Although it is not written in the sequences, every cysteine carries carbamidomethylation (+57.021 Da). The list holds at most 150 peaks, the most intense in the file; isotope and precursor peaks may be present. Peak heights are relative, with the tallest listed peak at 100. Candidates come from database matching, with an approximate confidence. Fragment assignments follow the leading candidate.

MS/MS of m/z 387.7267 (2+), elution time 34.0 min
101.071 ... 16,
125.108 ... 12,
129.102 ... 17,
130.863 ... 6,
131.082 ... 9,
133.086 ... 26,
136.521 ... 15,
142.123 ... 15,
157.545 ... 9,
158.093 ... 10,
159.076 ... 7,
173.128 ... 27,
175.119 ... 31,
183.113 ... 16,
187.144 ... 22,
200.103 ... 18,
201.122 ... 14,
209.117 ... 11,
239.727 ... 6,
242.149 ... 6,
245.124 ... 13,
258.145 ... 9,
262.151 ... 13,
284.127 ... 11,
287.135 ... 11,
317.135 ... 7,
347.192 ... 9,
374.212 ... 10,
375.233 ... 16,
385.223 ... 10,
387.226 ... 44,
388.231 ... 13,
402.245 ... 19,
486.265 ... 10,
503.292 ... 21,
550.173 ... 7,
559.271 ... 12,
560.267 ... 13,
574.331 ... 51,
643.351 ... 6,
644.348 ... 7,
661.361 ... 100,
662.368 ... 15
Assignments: 175.12 y_1 +R, 262.15 y_2 +S, 375.23 y_3 +I, 503.29 y_4 +Q, 574.33 y_5 +A, 661.36 y_6 +S, 201.12 b_2 +LS, 158.09 y_1-NH3, 245.12 y_2-NH3, 486.27 y_4-NH3, 643.35 y_6-H2O, 183.11 b_2-H2O, 173.13 a_2, 131.08 internal SA-CO, 159.08 internal SA, 200.10 internal AQ, 242.15 internal QI, 287.14 internal SAQ, 101.07 imm Q, 662.37 y_6+i
Peptide: LSAQISR, 0.99
Elemental formula: C32H59N11O11 | Theoretical neutral mass: 773.4396 Da | Explained intensity: 57% | Backbone bonds with an ion: 6 of 6 | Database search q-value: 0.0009 | Source protein: cAMP-activated global transcriptional regulator CRP (crp, A0A191W6M0) | Protein positions: 117-123 | Protein's organism: Vibrio anguillarum | Measured neutral mass: 773.439 Da

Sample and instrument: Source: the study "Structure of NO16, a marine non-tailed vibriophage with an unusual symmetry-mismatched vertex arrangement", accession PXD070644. The study covers Vibrio anguillarum and Elsinorevirus NO16. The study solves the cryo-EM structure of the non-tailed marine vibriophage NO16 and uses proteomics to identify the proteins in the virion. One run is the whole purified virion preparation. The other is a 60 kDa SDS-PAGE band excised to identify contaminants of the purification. Protease used: trypsin. MS instrument: Orbitrap Exploris 240 | fragmentation: HCD.